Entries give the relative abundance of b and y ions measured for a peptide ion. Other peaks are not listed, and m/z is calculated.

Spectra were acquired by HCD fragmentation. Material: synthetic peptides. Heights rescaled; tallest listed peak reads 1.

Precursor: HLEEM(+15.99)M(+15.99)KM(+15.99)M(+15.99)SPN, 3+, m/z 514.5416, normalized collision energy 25
133.06 | 0.030 y1
230.11 | 1.000 y2
251.15 | 0.090 b2
317.15 | 0.080 y3
328.64 | 0.060 b5²⁺
370.16 | 0.010 y6²⁺
380.19 | 0.040 b3
402.16 | 0.030 b6²⁺
466.20 | 0.080 b7²⁺
509.24 | 0.090 b4
539.72 | 0.060 b8²⁺
613.24 | 0.200 b9²⁺
656.27 | 0.090 b5
656.76 | 0.930 b10²⁺
739.31 | 0.060 y6
803.31 | 0.080 b6
886.35 | 0.010 y7
931.40 | 0.040 b7

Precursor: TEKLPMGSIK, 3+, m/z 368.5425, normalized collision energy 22
147.11 | 0.210 y1
174.12 | 0.010 y3²⁺
202.63 | 0.030 y4²⁺
231.10 | 0.110 b2
236.64 | 0.010 b4²⁺
260.20 | 0.100 y2
285.17 | 0.310 b5²⁺
316.68 | 0.320 y6²⁺
347.23 | 0.060 y3
350.69 | 0.050 b6²⁺
359.19 | 0.120 b3
373.22 | 0.020 y7²⁺
404.25 | 1.000 y4
422.72 | 0.020 b8²⁺
437.26 | 0.310 y8²⁺
472.28 | 0.330 b4
501.79 | 0.240 y9²⁺
535.29 | 0.350 y5
569.33 | 0.200 b5
632.34 | 0.400 y6
745.43 | 0.110 y7
844.42 | 0.020 b8

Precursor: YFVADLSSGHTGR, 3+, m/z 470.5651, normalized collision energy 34
175.12 | 0.100 y1
232.14 | 0.090 y2
235.63 | 0.050 y4²⁺
264.14 | 0.030 y5²⁺
307.65 | 0.100 y6²⁺
311.14 | 0.440 b2
333.19 | 0.170 y3
351.17 | 0.280 y7²⁺
407.71 | 0.230 y8²⁺
410.21 | 0.030 b3
465.23 | 0.220 y9²⁺
470.25 | 0.170 y4
500.74 | 0.380 y10²⁺
527.27 | 0.290 y5
550.28 | 0.140 y11²⁺
614.30 | 0.530 y6
623.81 | 0.020 y12²⁺
701.33 | 1.000 y7
814.42 | 0.270 y8
929.44 | 0.340 y9
1000.48 | 0.280 y10